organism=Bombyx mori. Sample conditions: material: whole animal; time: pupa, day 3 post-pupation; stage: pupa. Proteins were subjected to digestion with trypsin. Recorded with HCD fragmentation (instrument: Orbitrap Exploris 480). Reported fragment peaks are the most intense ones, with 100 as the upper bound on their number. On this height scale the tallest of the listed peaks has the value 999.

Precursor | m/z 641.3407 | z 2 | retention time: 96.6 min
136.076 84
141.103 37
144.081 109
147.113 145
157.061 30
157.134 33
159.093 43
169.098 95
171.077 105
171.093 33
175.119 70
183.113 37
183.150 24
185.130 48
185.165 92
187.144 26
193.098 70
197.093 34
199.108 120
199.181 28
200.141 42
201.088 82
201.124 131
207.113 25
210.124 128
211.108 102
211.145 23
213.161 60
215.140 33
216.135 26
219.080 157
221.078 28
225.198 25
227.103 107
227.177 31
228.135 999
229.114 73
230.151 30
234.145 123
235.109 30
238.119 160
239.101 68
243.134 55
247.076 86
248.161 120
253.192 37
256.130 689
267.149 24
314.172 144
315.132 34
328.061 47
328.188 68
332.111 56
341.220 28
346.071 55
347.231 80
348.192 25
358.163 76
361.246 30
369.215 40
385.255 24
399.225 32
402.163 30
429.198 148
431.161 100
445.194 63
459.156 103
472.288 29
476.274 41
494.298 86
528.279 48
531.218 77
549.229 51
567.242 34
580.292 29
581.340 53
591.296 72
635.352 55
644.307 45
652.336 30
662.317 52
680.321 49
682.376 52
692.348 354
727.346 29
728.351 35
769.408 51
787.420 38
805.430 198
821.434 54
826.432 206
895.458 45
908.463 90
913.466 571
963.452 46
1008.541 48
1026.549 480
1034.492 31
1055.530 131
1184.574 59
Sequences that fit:
1) [Acetyl]-NVLSGSTSFISK (likely)
Precursor neutral mass: 1280.667 Da
Fragment assignments: {"y1": 147.113, "y2": 234.145, "y3": 347.231, "y4": 494.298, "y6": 682.376, "y7": 769.408, "y8": 826.432, "y9": 913.466, "y10": 1026.549, "b1": 157.061, "b2": 256.130, "b3": 369.215, "y2-H2O": 216.135, "y9-H2O": 895.458, "y10-H2O": 1008.541, "b2-H2O": 238.119, "b2-NH3": 239.101, "a2": 228.135, "a3": 341.220, "internal-LS-H2O": 183.113, "internal-VL-CO": 185.165, "internal-LS": 201.124, "internal-SF-CO": 207.113, "internal-VL": 213.161, "internal-SF": 235.109, "internal-SFI": 348.192}